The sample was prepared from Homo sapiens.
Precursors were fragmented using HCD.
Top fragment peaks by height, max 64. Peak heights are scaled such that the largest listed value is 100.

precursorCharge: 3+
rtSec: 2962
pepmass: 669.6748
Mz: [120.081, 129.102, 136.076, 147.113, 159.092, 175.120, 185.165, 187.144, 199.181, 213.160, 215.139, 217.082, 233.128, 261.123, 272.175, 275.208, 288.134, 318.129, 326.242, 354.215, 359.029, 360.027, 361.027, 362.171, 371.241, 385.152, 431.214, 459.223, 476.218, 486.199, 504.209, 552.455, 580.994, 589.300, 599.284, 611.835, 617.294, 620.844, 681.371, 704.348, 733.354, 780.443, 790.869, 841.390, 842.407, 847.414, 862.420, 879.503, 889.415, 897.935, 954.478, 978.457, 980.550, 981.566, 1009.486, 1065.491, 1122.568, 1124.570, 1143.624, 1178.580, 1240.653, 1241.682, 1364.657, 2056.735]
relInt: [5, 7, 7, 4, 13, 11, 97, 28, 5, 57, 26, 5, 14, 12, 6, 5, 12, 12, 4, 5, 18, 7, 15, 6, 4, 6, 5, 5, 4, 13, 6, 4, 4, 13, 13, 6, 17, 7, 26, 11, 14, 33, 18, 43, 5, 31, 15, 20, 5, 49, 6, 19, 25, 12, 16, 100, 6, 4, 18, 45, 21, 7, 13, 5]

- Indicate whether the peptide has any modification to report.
  No, none to report.

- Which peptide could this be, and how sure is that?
  VLITDTWISMGQEEEKK
Confidence: 99%

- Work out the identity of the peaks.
    147.113 y1
  275.208 y2
  847.414 y7
  978.457 y8
  1065.491 y9
  1178.580 y10
  1364.657 y11
  733.354 y12++
  790.869 y13++
  841.390 y14++
  897.935 y15++
  954.478 y16++
  213.160 b2
  326.242 b3
  129.102 y1-H2O
  889.415 y15-NH3++
  185.165 a2
  187.144 internal IT-CO
  215.139 internal IT
  217.082 internal TD
  288.134 internal TW
  318.129 internal TDT
  431.214 internal ITDT
  504.209 internal TDTW
  159.092 W immonium

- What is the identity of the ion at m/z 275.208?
  The ion at m/z 275.208 is y2, corresponding to the last 2 residues (KK), charge 1+.